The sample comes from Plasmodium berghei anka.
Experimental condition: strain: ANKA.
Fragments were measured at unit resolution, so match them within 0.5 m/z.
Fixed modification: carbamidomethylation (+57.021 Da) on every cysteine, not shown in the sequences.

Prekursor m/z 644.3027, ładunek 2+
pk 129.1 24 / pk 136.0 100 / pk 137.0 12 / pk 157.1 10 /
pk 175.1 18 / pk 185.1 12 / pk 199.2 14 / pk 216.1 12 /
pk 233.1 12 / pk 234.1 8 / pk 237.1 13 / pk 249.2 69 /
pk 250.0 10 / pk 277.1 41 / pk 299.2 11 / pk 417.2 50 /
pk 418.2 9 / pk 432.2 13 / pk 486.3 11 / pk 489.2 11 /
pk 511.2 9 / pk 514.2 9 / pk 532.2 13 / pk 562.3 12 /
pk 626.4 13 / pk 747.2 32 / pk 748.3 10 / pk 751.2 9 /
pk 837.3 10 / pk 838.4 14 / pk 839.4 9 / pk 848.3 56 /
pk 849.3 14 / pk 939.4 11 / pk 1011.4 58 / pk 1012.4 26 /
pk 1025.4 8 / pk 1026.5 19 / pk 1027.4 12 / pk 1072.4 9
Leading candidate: IYYTTNN(+0.98)NQR
Certainty: 75%
Lower-ranked matches: IYYTTNNNQ(+0.98)R (15%); IYYTTNNN(+0.98)QR (5%)
The peaks do not settle the modification site.
Measured neutral mass: 1286.591 Da
Peaks accounted for under the best match:
pk 129.1 24 unknown / pk 136.0 100 imm Y / pk 137.0 12 unknown / pk 157.1 10 y1-H2O /
pk 175.1 18 y1 / pk 185.1 12 unknown / pk 199.2 14 unknown / pk 216.1 12 unknown /
pk 233.1 12 unknown / pk 234.1 8 unknown / pk 237.1 13 unknown / pk 249.2 69 a2 /
pk 250.0 10 unknown / pk 277.1 41 b2 / pk 299.2 11 unknown / pk 417.2 50 y3 /
pk 418.2 9 y3 13C / pk 432.2 13 unknown / pk 486.3 11 unknown / pk 489.2 11 unknown /
pk 511.2 9 unknown / pk 514.2 9 y4-H2O / pk 532.2 13 y4 / pk 562.3 12 unknown /
pk 626.4 13 unknown / pk 747.2 32 y6 / pk 748.3 10 y6 13C / pk 751.2 9 unknown /
pk 837.3 10 unknown / pk 838.4 14 unknown / pk 839.4 9 unknown / pk 848.3 56 y7 /
pk 849.3 14 y7 13C / pk 939.4 11 unknown / pk 1011.4 58 y8 / pk 1012.4 26 y8 13C /
pk 1025.4 8 unknown / pk 1026.5 19 unknown / pk 1027.4 12 unknown / pk 1072.4 9 unknown